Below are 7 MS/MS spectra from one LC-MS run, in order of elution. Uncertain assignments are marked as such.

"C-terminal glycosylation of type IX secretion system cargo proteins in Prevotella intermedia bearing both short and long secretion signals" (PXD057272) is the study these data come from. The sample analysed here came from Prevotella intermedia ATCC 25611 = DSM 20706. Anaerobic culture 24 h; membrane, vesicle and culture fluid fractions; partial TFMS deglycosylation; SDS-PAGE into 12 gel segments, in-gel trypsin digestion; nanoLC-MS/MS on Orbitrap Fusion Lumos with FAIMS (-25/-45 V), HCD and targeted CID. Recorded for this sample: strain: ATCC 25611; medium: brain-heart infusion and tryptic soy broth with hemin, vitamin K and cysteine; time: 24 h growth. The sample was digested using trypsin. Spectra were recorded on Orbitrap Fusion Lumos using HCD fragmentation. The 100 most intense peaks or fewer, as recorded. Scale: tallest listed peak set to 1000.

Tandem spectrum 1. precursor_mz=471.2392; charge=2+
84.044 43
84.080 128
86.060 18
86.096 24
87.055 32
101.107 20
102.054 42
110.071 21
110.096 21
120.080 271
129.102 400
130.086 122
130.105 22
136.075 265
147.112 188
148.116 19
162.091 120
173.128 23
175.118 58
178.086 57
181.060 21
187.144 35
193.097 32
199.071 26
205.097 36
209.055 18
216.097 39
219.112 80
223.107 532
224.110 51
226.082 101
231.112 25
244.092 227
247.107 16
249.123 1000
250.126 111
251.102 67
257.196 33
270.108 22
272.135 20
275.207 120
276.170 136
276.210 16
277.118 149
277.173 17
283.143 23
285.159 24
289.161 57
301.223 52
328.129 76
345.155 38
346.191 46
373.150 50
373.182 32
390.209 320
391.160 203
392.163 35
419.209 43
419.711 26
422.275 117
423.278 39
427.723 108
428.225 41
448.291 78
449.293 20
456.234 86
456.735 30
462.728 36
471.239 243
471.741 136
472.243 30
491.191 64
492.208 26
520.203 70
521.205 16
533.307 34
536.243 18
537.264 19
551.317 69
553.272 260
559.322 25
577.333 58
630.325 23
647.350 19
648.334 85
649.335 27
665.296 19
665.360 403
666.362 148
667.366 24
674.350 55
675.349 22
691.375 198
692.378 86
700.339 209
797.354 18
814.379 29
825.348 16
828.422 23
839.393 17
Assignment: (+26.02)-SYNEFKK (70%)
Fragment matches:
249.123: a2
665.360: y5
129.102: y1-H2O
120.080: imm. F
136.075: imm. Y
471.239: precursor++
244.092: NE internal
391.160: b3
147.112: y1
277.118: b2
666.362: y5 M+1
276.170: FK internal
471.741: precursor++ M+1
84.080: imm. K-NH3
130.086: y1-NH3
275.207: y2
422.275: y3
250.126: a2 M+1
226.082: NE-H2O internal
648.334: y5-NH3
520.203: b4
551.317: y4
373.150: b3-H2O
84.044: imm. E-H2O
102.054: imm. E
216.097: NE-CO internal
423.278: y3 M+1
462.728: precursor-NH3++
392.163: b3 M+1
533.307: y4-H2O
257.196: y2-H2O
87.055: imm. N
472.243: precursor++ M+2
649.335: y5-NH3 M+1
492.208: a4
667.366: y5 M+2
828.422: y6
130.105: y1-H2O M+1
101.107: imm. K
647.350: y5-H2O
148.116: y1 M+1
86.060: a1
277.173: FK internal M+1
521.205: b4 M+1
276.210: y2 M+1

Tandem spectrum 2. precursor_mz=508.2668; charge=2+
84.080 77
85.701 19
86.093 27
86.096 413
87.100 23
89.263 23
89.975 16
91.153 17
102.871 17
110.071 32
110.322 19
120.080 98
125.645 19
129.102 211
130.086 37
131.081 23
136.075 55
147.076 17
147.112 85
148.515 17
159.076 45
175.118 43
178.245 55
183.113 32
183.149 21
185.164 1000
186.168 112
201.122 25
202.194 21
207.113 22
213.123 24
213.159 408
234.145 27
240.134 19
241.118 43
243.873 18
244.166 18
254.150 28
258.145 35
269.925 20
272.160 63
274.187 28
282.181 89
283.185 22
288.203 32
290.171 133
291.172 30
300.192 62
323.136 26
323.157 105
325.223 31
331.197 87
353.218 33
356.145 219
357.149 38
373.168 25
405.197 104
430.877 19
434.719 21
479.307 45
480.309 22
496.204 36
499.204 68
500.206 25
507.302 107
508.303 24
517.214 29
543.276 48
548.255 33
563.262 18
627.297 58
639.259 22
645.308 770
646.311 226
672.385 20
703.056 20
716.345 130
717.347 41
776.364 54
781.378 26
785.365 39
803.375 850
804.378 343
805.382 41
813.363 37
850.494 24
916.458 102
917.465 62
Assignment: VLSAPE(+14.02)DE(+14.02)K (90%)
Fragment matches:
185.164: a2
803.375: y7
645.308: y5
86.096: imm. L/I
213.159: b2
804.378: y7 M+1
646.311: y5 M+1
356.145: PE(+14.02)D internal
129.102: y1-H2O
290.171: y2
716.345: y6
186.168: a2 M+1
323.157: y5++
405.197: y3
916.458: y8
282.181: b3-H2O
147.112: y1
84.080: imm. K-NH3
499.204: PE(+14.02)DE(+14.02) internal
272.160: y2-H2O
300.192: b3
917.465: y8 M+1
627.297: y5-H2O
159.076: SA internal
241.118: PE(+14.02) internal
805.382: y7 M+2
717.347: y6 M+1
785.365: y7-H2O
357.149: PE(+14.02)D internal M+1
130.086: y1-NH3
353.218: b4-H2O
548.255: y4
183.113: LS-H2O internal
291.172: y2 M+1
201.122: LS internal
500.206: PE(+14.02)DE(+14.02) internal M+1
213.123: PE(+14.02)-CO internal
131.081: SA-CO internal
87.100: imm. L/I M+1
283.185: b3-H2O M+1

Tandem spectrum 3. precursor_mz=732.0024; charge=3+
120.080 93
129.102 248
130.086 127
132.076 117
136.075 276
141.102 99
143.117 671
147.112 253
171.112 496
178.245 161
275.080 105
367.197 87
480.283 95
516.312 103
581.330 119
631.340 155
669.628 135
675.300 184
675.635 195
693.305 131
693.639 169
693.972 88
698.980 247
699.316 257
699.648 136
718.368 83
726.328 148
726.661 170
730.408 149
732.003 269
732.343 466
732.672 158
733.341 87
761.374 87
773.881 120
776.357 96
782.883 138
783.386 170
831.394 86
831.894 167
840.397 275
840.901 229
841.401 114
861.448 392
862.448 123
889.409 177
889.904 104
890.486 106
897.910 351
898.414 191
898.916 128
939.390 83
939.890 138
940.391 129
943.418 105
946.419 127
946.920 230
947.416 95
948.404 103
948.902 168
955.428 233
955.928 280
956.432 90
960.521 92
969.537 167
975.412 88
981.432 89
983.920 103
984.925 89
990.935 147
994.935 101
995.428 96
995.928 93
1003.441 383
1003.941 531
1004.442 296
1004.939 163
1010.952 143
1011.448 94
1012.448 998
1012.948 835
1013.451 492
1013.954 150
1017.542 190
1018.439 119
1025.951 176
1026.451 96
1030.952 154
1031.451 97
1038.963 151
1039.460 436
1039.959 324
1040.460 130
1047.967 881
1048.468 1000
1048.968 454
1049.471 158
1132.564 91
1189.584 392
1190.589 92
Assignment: VANDDDEKNSVFQITLGYK with a calcium ion in place of two protons (+37.947 Da); the site is not settled (90%)
Fragment matches:
1048.468: y18++ M+1
1012.448: y17++
1047.967: y18++
1012.948: y17++ M+1
143.117: a2
1003.941: y17-NH3++
171.112: b2
1013.451: y17++ M+2
732.343: precursor+++ M+1
1048.968: y18++ M+2
1039.460: y18-NH3++
1003.441: y17-H2O++
897.910: y15++
1039.959: y18-NH3++ M+1
1004.442: y17-NH3++ M+1
955.928: y16++ M+1
136.075: imm. Y
840.397: y14++
732.003: precursor+++
699.316: y18+++ M+1
147.112: y1
129.102: y1-H2O
698.980: y18+++
955.428: y16++
946.920: y16-NH3++
840.901: y14++ M+1
675.635: y17+++ M+1
898.414: y15++ M+1
675.300: y17+++
889.409: y15-NH3++
783.386: y13++ M+1
726.661: precursor-NH3+++ M+1
969.537: y8
831.894: y14-NH3++
1004.939: y17-NH3++ M+2
1049.471: y18++ M+3
732.672: precursor+++ M+2
1038.963: y18-H2O++
1013.954: y17++ M+3
726.328: precursor-NH3+++
782.883: y13++
699.648: y18+++ M+2
1040.460: y18-NH3++ M+2
898.916: y15++ M+2
130.086: y1-NH3
946.419: y16-H2O++
773.881: y13-H2O++
581.330: y5
841.401: y14++ M+2
889.904: y15-NH3++ M+1
480.283: y4
947.416: y16-NH3++ M+1
120.080: imm. F
956.432: y16++ M+2
367.197: y3
831.394: y14-H2O++

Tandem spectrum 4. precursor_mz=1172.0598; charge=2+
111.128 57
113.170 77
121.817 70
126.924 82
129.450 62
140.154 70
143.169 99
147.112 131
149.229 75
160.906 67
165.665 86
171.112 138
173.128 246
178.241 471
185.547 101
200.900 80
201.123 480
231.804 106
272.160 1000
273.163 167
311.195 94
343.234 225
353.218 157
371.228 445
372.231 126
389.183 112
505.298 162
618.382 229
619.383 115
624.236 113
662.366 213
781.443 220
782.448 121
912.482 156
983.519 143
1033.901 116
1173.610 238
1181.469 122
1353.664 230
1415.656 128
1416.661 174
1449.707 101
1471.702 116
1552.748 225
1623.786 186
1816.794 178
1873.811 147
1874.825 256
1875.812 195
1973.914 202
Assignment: TVAVVGGGDTAC(+57.02)E(+14.02)EAMYLSSLAK (45%); alternatively TVAVVGGGDTAC(+57.02)EE(+14.02)AMYLSSLAK (45%)
Positional isomers that this scan does not fully resolve.
Fragment matches under the best match:
272.160: b3
201.123: b2
371.228: b4
1874.825: y18 M+1
173.128: a2
618.382: y6
343.234: a4
781.443: y7
1816.794: y17
1416.661: y12 M+1
273.163: b3 M+1
505.298: y5
353.218: b4-H2O
912.482: y8
1873.811: y18
983.519: y9
171.112: VA internal
147.112: y1
1415.656: y12
372.231: b4 M+1
782.448: y7 M+1
619.383: y6 M+1

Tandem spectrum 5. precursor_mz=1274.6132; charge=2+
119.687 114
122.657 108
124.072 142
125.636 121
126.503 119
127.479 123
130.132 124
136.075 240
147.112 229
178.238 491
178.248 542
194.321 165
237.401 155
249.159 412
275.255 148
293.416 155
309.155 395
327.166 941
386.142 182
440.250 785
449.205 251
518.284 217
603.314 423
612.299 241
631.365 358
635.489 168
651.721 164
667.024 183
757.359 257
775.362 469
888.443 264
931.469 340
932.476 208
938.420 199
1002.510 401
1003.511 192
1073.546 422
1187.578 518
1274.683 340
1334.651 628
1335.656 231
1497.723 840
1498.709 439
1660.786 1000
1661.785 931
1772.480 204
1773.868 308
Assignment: unknown

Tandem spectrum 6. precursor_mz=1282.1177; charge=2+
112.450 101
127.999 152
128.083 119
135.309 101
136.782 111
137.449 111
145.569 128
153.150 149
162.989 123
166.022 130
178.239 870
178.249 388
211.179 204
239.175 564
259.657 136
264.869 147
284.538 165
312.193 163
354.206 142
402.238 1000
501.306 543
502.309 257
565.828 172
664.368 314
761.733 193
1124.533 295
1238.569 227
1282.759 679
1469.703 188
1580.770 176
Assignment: (+26.02)-LVYVYAQDFTVNGGSLSETM(+15.99)AQK (40%)
Fragment matches:
402.238: b3
239.175: b2
501.306: b4
664.368: b5
1124.533: y11
502.309: b4 M+1
1238.569: y12
211.179: a2

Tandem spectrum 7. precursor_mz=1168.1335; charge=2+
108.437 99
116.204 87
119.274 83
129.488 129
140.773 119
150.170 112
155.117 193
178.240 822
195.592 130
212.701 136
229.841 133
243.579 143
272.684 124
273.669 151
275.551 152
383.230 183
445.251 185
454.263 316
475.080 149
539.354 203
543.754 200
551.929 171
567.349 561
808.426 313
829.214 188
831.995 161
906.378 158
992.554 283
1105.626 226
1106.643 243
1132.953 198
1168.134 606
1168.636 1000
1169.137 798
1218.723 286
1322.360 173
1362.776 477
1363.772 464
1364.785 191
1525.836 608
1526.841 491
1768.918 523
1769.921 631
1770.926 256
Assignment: (+26.02)-KLDAINEYGSILALSYIAAQR (80%)
Fragment matches:
1168.636: precursor++ M+1
1169.137: precursor++ M+2
1769.921: y16 M+1
1525.836: y14
1168.134: precursor++
567.349: b5
1768.918: y16
1526.841: y14 M+1
1362.776: y13
1363.772: y13 M+1
454.263: b4
808.426: y7
1218.723: y11
992.554: y9
1770.926: y16 M+2
1105.626: y10
539.354: a5
155.117: b1
1364.785: y13 M+2
445.251: y4
383.230: b3